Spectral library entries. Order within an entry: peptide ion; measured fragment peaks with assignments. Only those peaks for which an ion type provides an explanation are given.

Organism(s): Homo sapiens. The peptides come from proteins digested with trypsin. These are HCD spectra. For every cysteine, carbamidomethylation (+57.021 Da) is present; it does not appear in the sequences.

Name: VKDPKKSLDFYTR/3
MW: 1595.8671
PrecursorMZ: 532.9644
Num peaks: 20
120.08 162 immonium F
136.08 93 immonium Y
175.12 188 y1
228.17 171 b2
316.15 109 internal-SLD
343.20 225 b3
354.25 116 internal-PKK
439.23 132 y3
499.94 112 y12+++
515.27 126 y8++
579.32 201 y9++
586.30 434 y4
627.85 999 y10++
669.39 111 internal-PKKSLD
685.36 144 y11++
701.33 266 y5
749.40 127 y12++
814.41 182 y6
901.44 564 y7
1029.54 424 y8
ID confidence: 0.99

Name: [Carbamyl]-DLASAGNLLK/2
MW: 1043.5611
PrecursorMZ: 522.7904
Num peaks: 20
129.10 380 y1-H2O
130.09 182 y1-NH3
131.05 178 a1
147.11 464 y1
159.04 217 b1
159.08 92 internal-AS
243.11 123 internal-AGN
244.13 126 a2
260.20 235 y2
272.12 999 b2
285.16 225 internal-GNL
330.14 129 internal-SAGN
343.16 168 b3
356.19 115 internal-AGNL
373.28 153 y3
544.34 369 y5
615.38 294 y6
702.41 868 y7
755.44 121 y8-H2O
773.45 534 y8
ID confidence: 0.99